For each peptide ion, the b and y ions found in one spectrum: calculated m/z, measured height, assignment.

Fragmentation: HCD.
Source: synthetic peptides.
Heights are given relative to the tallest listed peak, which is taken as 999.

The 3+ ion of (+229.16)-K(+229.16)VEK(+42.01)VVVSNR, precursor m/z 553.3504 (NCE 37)
> 175.119:350 <y1>
> 289.162:40 <y2>
> 294.218:210 <b1++>
> 343.752:130 <b2++>
> 376.194:110 <y3>
> 408.273:450 <b3++>
> 475.262:220 <y4>
> 493.326:809 <b4++>
> 542.860:999 <b5++>
> 574.331:360 <y5>
> 587.428:40 <b1>
> 592.394:859 <b6++>
> 641.929:240 <b7++>
> 673.399:240 <y6>
> 685.445:110 <b8++>
> 686.497:10 <b2>
> 742.466:170 <b9++>
> 815.539:40 <b3>
> 843.505:180 <y7>
> 972.547:120 <y8>
> 985.645:20 <b4>
> 1071.616:100 <y9>
> 1084.713:30 <b5>

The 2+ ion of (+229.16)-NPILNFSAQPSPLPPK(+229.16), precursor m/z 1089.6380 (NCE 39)
> 344.213:310 <b1>
> 376.276:480 <y1>
> 441.266:80 <b2>
> 473.328:210 <y2>
> 554.350:230 <b3>
> 570.381:999 <y3>
> 667.434:170 <b4>
> 683.465:10 <y4>
> 780.518:70 <y5>
> 781.477:190 <b5>
> 867.550:20 <y6>
> 928.545:110 <b6>
> 964.603:110 <y7>
> 1015.577:90 <b7>
> 1086.615:80 <b8>
> 1214.673:140 <b9>
> 1398.758:10 <b11>

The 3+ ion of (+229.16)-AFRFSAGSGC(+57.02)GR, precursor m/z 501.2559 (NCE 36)
> 175.119:669 <y1>
> 232.140:130 <y2>
> 268.616:50 <y5++>
> 297.127:20 <y6++>
> 301.207:240 <b1>
> 302.692:420 <b3++>
> 376.161:10 <y8++>
> 376.226:40 <b4++>
> 392.171:70 <y3>
> 419.742:60 <b5++>
> 448.276:240 <b2>
> 449.193:270 <y4>
> 455.261:80 <b6++>
> 483.772:140 <b7++>
> 527.288:190 <b8++>
> 536.225:250 <y5>
> 555.798:370 <b9++>
> 593.246:999 <y6>
> 601.280:130 <y11++>
> 635.814:230 <b10++>
> 664.283:719 <y7>
> 751.315:529 <y8>
> 898.384:410 <y9>
> 1110.589:20 <b9>

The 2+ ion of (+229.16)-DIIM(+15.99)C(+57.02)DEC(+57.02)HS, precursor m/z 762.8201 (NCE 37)
> 243.109:619 <y2>
> 345.197:529 <b1>
> 403.139:190 <y3>
> 458.281:629 <b2>
> 532.182:80 <y4>
> 571.365:999 <b3>
> 647.209:70 <y5>
> 718.401:260 <b4>
> 807.240:50 <y6>
> 878.431:60 <b5>
> 993.458:220 <b6>
> 1122.501:220 <b7>
> 1282.531:70 <b8>

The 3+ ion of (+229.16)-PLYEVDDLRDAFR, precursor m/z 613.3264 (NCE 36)
> 175.119:150 <y1>
> 322.187:20 <y2>
> 332.680:10 <y5++>
> 389.222:999 <y6++>
> 393.224:150 <y3>
> 440.307:120 <b2>
> 446.735:190 <y7++>
> 508.251:80 <y4>
> 553.783:60 <y9++>
> 603.370:110 <b3>
> 665.864:10 <b9++>
> 699.836:30 <y11++>
> 723.377:90 <b10++>
> 732.413:190 <b4>
> 756.378:10 <y12++>
> 758.896:30 <b11++>
> 777.437:20 <y6>
> 831.481:40 <b5>
> 832.430:70 <b12++>
> 892.464:10 <y7>
> 946.508:120 <b6>
> 1061.535:300 <b7>

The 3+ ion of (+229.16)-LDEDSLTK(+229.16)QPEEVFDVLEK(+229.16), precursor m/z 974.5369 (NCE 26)
> 343.254:130 <b1>
> 376.276:280 <y1>
> 458.281:250 <b2>
> 505.318:200 <y2>
> 587.324:70 <b3>
> 618.402:170 <y3>
> 680.890:240 <b8++>
> 702.351:330 <b4>
> 717.471:370 <y4>
> 744.919:999 <b9++>
> 789.383:30 <b5>
> 832.498:140 <y5>
> 857.967:190 <b11++>
> 902.467:50 <b6>
> 922.488:420 <b12++>
> 972.022:400 <b13++>
> 979.566:250 <y6>
> 1003.515:40 <b7>
> 1010.572:80 <y13++>
> 1045.557:150 <b14++>
> 1078.635:110 <y7>
> 1103.070:490 <b15++>
> 1110.630:330 <y15++>
> 1152.604:150 <b16++>
> 1168.144:70 <y16++>
> 1207.677:70 <y8>
> 1209.146:110 <b17++>
> 1232.665:190 <y17++>
> 1273.667:150 <b18++>
> 1290.178:80 <y18++>
> 1360.772:30 <b8>
> 1433.773:290 <y10>
> 1488.831:50 <b9>
> 1561.831:50 <y11>

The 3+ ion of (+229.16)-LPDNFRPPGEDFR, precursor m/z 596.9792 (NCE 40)
> 175.119:170 <y1>
> 322.187:999 <y2>
> 343.254:290 <b1>
> 360.669:10 <y6++>
> 409.196:40 <y7++>
> 437.214:30 <y3>
> 486.777:70 <b6++>
> 555.334:190 <b3>
> 612.340:10 <b9++>
> 617.802:70 <y10++>
> 623.278:30 <y5>
> 669.377:110 <b4>
> 676.862:20 <b10++>
> 720.331:90 <y6>
> 723.842:50 <y12++>
> 734.375:200 <b11++>
> 807.909:10 <b12++>
> 817.384:280 <y7>

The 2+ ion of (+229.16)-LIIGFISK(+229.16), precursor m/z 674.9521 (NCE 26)
> 343.254:729 <b1>
> 376.276:170 <y1>
> 456.338:829 <b2>
> 463.308:370 <y2>
> 569.422:799 <b3>
> 576.392:260 <y3>
> 626.444:260 <b4>
> 723.460:250 <y4>
> 773.512:230 <b5>
> 780.482:999 <y5>
> 886.596:290 <b6>
> 893.566:829 <y6>
> 973.628:110 <b7>
> 1006.650:649 <y7>